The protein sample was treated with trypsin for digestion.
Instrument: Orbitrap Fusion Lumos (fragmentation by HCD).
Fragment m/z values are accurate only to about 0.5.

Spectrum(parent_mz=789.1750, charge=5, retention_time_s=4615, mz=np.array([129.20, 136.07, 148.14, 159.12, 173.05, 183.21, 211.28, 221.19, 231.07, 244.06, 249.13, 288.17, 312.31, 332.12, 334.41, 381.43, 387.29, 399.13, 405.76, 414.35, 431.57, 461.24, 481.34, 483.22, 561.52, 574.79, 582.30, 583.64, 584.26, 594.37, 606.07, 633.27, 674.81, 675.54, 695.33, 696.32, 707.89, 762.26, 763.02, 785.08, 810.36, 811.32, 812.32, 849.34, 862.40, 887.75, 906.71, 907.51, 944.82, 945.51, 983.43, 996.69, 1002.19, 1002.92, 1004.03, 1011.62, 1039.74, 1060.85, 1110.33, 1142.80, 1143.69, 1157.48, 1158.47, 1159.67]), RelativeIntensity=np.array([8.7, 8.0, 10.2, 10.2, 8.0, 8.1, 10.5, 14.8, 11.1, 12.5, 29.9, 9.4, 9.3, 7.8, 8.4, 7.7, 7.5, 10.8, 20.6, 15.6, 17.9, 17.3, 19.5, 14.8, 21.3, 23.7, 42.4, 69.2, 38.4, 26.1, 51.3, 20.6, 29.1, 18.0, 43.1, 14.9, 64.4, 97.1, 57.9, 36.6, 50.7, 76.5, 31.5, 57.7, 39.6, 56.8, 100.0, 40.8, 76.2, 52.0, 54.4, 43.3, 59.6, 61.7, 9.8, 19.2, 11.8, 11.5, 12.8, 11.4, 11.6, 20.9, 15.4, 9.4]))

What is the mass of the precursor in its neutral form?
With 1.00728 as the proton mass, (m/z − 1.00728) × 5 = 3940.839 Da.

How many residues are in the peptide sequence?
Peptide length = 34 residues.

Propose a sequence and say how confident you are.
1. TDEHVIDQGDDGDNFYVIERGTYDILVTKDNQTR (prob. 0.99)

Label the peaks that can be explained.
m/z 906.71: y23^3
m/z 762.26: y19^3
m/z 811.32: y20^3
m/z 944.82: y24^3
m/z 707.89: y18^3
m/z 1002.19: y26^3
m/z 849.34: y21^3
m/z 887.75: y22^3
m/z 983.43: y25^3
m/z 810.36: b7
m/z 695.33: b6
m/z 582.30: b5
m/z 862.40: y7
m/z 674.81: y17^3
m/z 594.37: y10^2
m/z 633.27: y5
m/z 405.76: b7^2
m/z 481.34: y8^2
m/z 1011.62: y17^2
m/z 696.32: b6 isotope
m/z 483.22: b4
m/z 1110.33: b10
m/z 1142.80: y19^2
m/z 136.07: Y immonium
m/z 381.43: y6^2
m/z 387.29: y3-17